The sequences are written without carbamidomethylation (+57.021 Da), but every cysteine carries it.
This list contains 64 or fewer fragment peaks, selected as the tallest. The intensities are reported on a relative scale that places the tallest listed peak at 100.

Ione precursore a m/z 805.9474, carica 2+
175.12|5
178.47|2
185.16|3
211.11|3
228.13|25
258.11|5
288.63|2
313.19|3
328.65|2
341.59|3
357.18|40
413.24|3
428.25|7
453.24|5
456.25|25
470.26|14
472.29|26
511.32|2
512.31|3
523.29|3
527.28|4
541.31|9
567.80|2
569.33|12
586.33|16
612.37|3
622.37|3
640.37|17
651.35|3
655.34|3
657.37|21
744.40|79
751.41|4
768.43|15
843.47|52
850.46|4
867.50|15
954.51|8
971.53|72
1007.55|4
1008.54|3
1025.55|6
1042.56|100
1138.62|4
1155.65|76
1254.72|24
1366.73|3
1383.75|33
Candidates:
1. VQEVLAQVSANPTVR, probability 0.99
Modifications: none
Elemental formula: C69H119N21O23
Calculated monoisotopic mass: 1609.8788 Da
Matched intensity: 91%
From protein: (d)CMP kinase (cmk, A0A0D8FUT7)
Organism: Ferrimicrobium acidiphilum
Observed mass: 1609.880 Da
Order not shown by the fragments: V1-Q2, P12-V14
What each peak is:
| m/z | ion |
|---|---|
| 175.12 | y(1) |
| 211.11 | b(2)-NH3 |
| 228.13 | b(2) |
| 258.11 | int. QE |
| 313.19 | int. LAQ |
| 357.18 | b(3) |
| 413.24 | int. EVLA |
| 428.25 | a(4) |
| 456.25 | b(4) |
| 470.26 | int. QEVL |
| 472.29 | y(4) |
| 569.33 | b(5) |
| 586.33 | y(5) |
| 612.37 | a(6) |
| 640.37 | b(6) |
| 657.37 | y(6) |
| 744.40 | y(7) |
| 768.43 | b(7) |
| 843.47 | y(8) |
| 850.46 | b(8)-NH3 |
| 867.50 | b(8) |
| 971.53 | y(9) |
| 1007.55 | b(10)-H2O |
| 1008.54 | b(10)-NH3 |
| 1042.56 | y(10) |
| 1138.62 | y(11)-NH3 |
| 1155.65 | y(11) |
| 1254.72 | y(12) |
| 1366.73 | y(13)-NH3 |
| 1383.75 | y(13) |

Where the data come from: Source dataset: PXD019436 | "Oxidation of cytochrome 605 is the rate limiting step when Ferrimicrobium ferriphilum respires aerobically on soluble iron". Organism(s): Ferrimicrobium acidiphilum DSM 19497. Enzymatic digestion was performed using trypsin. Acquired on Orbitrap Fusion with HCD.